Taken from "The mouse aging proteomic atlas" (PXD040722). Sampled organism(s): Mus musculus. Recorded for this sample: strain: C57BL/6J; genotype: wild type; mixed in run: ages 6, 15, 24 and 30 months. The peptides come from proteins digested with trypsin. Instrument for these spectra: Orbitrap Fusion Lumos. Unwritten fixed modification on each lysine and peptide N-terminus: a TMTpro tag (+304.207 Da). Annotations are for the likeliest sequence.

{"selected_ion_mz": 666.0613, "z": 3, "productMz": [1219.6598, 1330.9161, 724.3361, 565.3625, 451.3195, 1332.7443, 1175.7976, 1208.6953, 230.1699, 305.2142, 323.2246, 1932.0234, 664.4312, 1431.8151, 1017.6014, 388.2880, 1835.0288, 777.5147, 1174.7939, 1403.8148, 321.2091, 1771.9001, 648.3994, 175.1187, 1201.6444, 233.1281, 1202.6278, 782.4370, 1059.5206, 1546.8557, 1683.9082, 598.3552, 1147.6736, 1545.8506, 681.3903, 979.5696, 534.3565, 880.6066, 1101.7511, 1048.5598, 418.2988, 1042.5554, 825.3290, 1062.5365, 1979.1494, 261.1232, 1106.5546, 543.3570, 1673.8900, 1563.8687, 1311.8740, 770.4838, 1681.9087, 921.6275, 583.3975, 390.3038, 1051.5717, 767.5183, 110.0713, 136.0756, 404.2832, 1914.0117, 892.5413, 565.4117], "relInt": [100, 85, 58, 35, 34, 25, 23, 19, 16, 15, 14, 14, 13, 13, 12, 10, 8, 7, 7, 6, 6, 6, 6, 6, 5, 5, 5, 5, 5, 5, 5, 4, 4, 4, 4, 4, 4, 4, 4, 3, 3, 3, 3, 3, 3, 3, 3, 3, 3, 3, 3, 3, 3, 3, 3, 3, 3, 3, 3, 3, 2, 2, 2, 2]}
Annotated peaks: y1 +K (451.32), y2 +N (565.36), y3 +V (664.43), y4 +L (777.51), y5 +D (892.54), y6 +S (979.57), b6 (1017.60), b8 +SD (1219.66), b9 +L (1332.74), b10 +V (1431.82), b11 +N (1545.85), b2-NH3 (543.36), b4-NH3 (770.48), b8-H2O (1201.64), b8-NH3 (1202.63), a10 (1403.81), cleaved tag (305.21), b11 isotope (1546.86)
Leading candidate: RVLNTESDLVNK
Certainty: 99%
Modifications: only the fixed ones
Precursor mass error: +0.5 ppm
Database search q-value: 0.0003
Taxon: Mus musculus
Precursor neutral mass: 1995.162 Da
Residues the ladder does not order: R1-E6